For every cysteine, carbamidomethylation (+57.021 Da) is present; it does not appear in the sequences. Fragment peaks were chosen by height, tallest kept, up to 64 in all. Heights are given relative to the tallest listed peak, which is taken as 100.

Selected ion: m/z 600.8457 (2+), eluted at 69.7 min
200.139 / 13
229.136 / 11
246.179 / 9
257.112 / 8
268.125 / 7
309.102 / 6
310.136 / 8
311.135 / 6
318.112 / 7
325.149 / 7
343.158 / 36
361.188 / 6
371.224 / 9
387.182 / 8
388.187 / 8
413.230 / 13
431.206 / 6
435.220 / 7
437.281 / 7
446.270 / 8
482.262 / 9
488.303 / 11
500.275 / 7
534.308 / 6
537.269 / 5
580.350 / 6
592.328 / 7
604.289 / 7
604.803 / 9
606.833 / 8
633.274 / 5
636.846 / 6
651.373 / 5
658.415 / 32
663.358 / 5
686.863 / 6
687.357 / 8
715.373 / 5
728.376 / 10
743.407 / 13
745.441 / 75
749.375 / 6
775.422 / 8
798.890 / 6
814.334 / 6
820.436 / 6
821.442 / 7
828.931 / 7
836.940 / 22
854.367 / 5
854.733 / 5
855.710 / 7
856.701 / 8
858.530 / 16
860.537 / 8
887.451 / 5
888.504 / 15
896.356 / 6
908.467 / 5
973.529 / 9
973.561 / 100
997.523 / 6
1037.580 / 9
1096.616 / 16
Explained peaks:
mz,ion
246.179,y2 +VK
488.303,y4 +EI
658.415,y6 +GI
745.441,y7 +S
858.530,y8 +I
973.561,y9 +D
343.158,b3 +NID
325.149,b3-18
200.139,a2
592.328,precursor-17(2+)
371.224,internal ISGI
Call: NIDISGIEIVK
Estimated probability: 99%
Not ruled out: n/a
Error: +0.6 ppm
Matched intensity: 44%
Bonds covered: 6 of 10
Measured neutral mass: 1199.677 Da

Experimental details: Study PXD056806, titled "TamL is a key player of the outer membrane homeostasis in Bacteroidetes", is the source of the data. Biological source: Flavobacterium johnsoniae. The sample: medium: CYE medium. Peptides were generated by digestion with trypsin. These spectra were measured on timsTOF Pro.